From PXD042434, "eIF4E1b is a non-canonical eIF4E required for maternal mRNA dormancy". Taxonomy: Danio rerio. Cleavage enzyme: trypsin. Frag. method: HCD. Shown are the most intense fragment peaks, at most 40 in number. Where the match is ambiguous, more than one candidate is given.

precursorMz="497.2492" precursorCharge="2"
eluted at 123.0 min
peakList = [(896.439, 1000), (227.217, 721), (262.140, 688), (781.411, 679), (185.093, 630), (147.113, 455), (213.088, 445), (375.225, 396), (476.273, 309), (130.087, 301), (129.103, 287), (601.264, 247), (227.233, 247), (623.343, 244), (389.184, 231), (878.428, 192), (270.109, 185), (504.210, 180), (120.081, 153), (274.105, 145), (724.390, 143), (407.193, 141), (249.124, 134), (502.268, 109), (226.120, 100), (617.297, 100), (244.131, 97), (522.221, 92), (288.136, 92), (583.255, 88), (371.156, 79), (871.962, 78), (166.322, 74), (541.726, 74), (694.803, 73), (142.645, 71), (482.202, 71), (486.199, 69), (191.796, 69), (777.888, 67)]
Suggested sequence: PDGTFTIDK (prob. 0.99)
Calculated mass: 992.4815 Da; Mass error: +2.4 ppm; Matched intensity: 73%; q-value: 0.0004; Species: Danio rerio; Measured neutral mass: 992.484 Da; Peptide ends: one end was not made by the enzyme
Fragment assignments: 120.081 is F immonium, 129.103 is y1-H2O, 130.087 is y1-NH3, 147.113 is y1, 185.093 is a2, 213.088 is b2, 244.131 is y2-H2O, 249.124 is internal TF, 262.140 is y2, 270.109 is b3, 274.105 is internal DGT, 371.156 is b4, 375.225 is y3, 407.193 is internal GTFT, 476.273 is y4, 601.264 is b6-H2O, 623.343 is y5, 724.390 is y6, 781.411 is y7, 878.428 is y8-H2O, 896.439 is y8